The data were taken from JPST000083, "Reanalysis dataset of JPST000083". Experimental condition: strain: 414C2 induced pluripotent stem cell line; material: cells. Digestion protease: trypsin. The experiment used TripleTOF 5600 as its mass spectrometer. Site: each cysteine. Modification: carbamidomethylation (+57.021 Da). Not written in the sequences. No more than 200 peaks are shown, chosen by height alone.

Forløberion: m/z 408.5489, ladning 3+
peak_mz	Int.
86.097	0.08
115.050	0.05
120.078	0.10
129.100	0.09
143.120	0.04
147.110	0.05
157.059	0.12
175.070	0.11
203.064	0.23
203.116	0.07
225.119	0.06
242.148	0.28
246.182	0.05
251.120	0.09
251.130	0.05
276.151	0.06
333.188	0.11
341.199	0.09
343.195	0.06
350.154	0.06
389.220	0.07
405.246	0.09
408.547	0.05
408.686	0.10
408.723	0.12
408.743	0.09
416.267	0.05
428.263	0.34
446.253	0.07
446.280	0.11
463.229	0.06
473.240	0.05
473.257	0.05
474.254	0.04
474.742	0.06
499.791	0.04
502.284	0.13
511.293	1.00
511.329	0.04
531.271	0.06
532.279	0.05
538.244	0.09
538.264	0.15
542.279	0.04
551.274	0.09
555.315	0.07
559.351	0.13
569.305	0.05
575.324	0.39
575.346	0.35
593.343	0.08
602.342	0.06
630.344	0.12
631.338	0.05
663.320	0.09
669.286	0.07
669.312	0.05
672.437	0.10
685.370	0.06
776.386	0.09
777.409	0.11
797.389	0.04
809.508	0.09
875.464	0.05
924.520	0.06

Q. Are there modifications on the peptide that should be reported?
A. No reportable modification.

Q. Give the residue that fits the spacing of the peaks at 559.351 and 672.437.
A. gap=113.086; residue=leucine or isoleucine (L/I); residue mass=113.084

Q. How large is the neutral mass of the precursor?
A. The m/z less the proton mass (1.00728), all multiplied by 3, is 1222.625 Da.

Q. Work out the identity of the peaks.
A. 246.182 [y2]; 559.351 [y5]; 672.437 [y6]; 809.508 [y7]; 405.246 [y7++]; 924.520 [y8]; 511.293 [y9++]; 341.199 [y9+++]; 203.064 [b2]; 502.284 [y9-H2O++]; 175.070 [a2]; 408.547 [p+++]; 463.229 [int(PDHL)]; 86.097 [immonium L/I]

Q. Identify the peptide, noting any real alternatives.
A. SDPDHLAELVK [almost certain, 99%]